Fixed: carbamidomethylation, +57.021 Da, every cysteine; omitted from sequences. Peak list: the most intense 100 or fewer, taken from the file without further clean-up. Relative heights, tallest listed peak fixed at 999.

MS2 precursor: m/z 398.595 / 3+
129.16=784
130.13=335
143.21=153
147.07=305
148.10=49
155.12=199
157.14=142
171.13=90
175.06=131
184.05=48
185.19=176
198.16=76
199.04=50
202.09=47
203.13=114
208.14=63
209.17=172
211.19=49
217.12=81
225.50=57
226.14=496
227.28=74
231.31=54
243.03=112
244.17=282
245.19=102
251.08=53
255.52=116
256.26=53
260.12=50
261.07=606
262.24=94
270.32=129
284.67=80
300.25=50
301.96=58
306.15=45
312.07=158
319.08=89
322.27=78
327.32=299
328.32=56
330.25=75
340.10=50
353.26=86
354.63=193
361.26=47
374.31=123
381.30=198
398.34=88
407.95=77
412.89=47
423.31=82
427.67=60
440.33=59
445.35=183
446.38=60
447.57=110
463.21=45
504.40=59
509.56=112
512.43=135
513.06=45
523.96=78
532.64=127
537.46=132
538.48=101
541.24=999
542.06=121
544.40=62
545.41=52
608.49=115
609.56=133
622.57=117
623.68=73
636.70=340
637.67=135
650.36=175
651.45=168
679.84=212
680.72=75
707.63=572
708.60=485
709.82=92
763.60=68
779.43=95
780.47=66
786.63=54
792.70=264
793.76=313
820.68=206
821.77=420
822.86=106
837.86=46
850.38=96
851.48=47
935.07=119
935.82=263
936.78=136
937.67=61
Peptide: IGLRPIVAINK
Certainty: confident
Other contenders: none in contention
Molecular formula: C55H100N16O13
Theoretical neutral mass: 1192.7656 Da
Bonds covered: 9 of 10
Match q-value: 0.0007
Protein: Large ribosomal subunit assembly factor BipA (typA, A0A1S1P7R4)
Residues: 117-127
Precursor neutral mass: 1192.763 Da
Stretches of unproven order: L3-R4
Fragment matches:
541.24 y10²⁺
129.16 y1-H2O
261.07 y2
147.07 y1
820.68 b8
445.35 y4
650.36 b6
512.43 y9²⁺
537.46 b5
374.31 y3
243.03 y2-H2O
171.13 b2
423.31 b4-NH3
544.40 y5
446.38 y4 isotope
440.33 b4
256.26 a3

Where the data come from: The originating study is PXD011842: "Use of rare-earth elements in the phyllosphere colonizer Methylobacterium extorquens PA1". Biological source: Methylorubrum extorquens PA1. Sample details: strain: PA1; material: bacterial cells. Digestion: trypsin. Instrument and fragmentation method: Orbitrap Fusion, HCD. Expect fragment mass errors of up to 0.5 m/z.